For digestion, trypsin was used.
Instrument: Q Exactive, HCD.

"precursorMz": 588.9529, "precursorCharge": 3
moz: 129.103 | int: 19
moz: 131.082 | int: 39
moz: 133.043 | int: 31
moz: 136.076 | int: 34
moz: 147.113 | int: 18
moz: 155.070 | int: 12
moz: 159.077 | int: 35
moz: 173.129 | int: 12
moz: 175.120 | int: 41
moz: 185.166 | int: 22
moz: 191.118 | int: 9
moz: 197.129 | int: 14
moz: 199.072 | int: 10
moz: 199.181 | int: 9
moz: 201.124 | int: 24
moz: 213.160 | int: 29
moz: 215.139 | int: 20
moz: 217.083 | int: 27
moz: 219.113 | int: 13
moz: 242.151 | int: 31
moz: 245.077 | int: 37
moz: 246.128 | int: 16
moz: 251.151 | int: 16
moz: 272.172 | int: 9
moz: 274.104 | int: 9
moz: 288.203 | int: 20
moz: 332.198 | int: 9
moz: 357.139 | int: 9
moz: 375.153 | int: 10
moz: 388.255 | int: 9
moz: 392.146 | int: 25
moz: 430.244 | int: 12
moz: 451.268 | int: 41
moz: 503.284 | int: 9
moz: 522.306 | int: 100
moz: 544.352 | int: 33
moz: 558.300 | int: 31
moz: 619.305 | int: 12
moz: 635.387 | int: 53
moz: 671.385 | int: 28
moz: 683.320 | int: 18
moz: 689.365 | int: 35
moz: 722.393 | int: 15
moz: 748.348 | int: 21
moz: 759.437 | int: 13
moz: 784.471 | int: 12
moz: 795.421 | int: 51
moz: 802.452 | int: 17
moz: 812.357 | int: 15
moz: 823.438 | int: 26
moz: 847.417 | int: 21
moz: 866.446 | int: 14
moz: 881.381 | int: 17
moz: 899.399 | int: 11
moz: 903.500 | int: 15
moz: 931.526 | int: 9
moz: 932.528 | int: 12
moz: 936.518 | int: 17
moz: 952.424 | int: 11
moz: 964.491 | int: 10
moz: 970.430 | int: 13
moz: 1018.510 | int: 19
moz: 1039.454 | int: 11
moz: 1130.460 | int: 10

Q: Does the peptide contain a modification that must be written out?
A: Yes, oxidation on M4 and carbamidomethylation on C10.

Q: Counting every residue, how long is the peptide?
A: 15 residues in total.

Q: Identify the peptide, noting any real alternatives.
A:
1. IHLM(+15.99)GDESAC(+57.02)IAYIR (confidence 99%)

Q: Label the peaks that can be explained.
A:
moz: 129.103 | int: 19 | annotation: none
moz: 131.082 | int: 39 | annotation: none
moz: 133.043 | int: 31 | annotation: imm. C(cam)
moz: 136.076 | int: 34 | annotation: imm. Y
moz: 147.113 | int: 18 | annotation: none
moz: 155.070 | int: 12 | annotation: none
moz: 159.077 | int: 35 | annotation: none
moz: 173.129 | int: 12 | annotation: none
moz: 175.120 | int: 41 | annotation: y(1)
moz: 185.166 | int: 22 | annotation: none
moz: 191.118 | int: 9 | annotation: none
moz: 197.129 | int: 14 | annotation: none
moz: 199.072 | int: 10 | annotation: none
moz: 199.181 | int: 9 | annotation: none
moz: 201.124 | int: 24 | annotation: none
moz: 213.160 | int: 29 | annotation: none
moz: 215.139 | int: 20 | annotation: none
moz: 217.083 | int: 27 | annotation: none
moz: 219.113 | int: 13 | annotation: none
moz: 242.151 | int: 31 | annotation: none
moz: 245.077 | int: 37 | annotation: none
moz: 246.128 | int: 16 | annotation: none
moz: 251.151 | int: 16 | annotation: b(2)
moz: 272.172 | int: 9 | annotation: none
moz: 274.104 | int: 9 | annotation: none
moz: 288.203 | int: 20 | annotation: y(2)
moz: 332.198 | int: 9 | annotation: none
moz: 357.139 | int: 9 | annotation: none
moz: 375.153 | int: 10 | annotation: none
moz: 388.255 | int: 9 | annotation: none
moz: 392.146 | int: 25 | annotation: none
moz: 430.244 | int: 12 | annotation: none
moz: 451.268 | int: 41 | annotation: y(3)
moz: 503.284 | int: 9 | annotation: none
moz: 522.306 | int: 100 | annotation: y(4)
moz: 544.352 | int: 33 | annotation: none
moz: 558.300 | int: 31 | annotation: none
moz: 619.305 | int: 12 | annotation: none
moz: 635.387 | int: 53 | annotation: y(5)
moz: 671.385 | int: 28 | annotation: none
moz: 683.320 | int: 18 | annotation: b(6)
moz: 689.365 | int: 35 | annotation: none
moz: 722.393 | int: 15 | annotation: none
moz: 748.348 | int: 21 | annotation: none
moz: 759.437 | int: 13 | annotation: none
moz: 784.471 | int: 12 | annotation: none
moz: 795.421 | int: 51 | annotation: y(6)
moz: 802.452 | int: 17 | annotation: none
moz: 812.357 | int: 15 | annotation: b(7)
moz: 823.438 | int: 26 | annotation: none
moz: 847.417 | int: 21 | annotation: none
moz: 866.446 | int: 14 | annotation: y(7)
moz: 881.381 | int: 17 | annotation: b(8)-H2O
moz: 899.399 | int: 11 | annotation: b(8)
moz: 903.500 | int: 15 | annotation: none
moz: 931.526 | int: 9 | annotation: none
moz: 932.528 | int: 12 | annotation: none
moz: 936.518 | int: 17 | annotation: none
moz: 952.424 | int: 11 | annotation: b(9)-H2O
moz: 964.491 | int: 10 | annotation: none
moz: 970.430 | int: 13 | annotation: b(9)
moz: 1018.510 | int: 19 | annotation: none
moz: 1039.454 | int: 11 | annotation: none
moz: 1130.460 | int: 10 | annotation: b(10)

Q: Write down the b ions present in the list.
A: b2, b6, b7, b8, b9 and b10.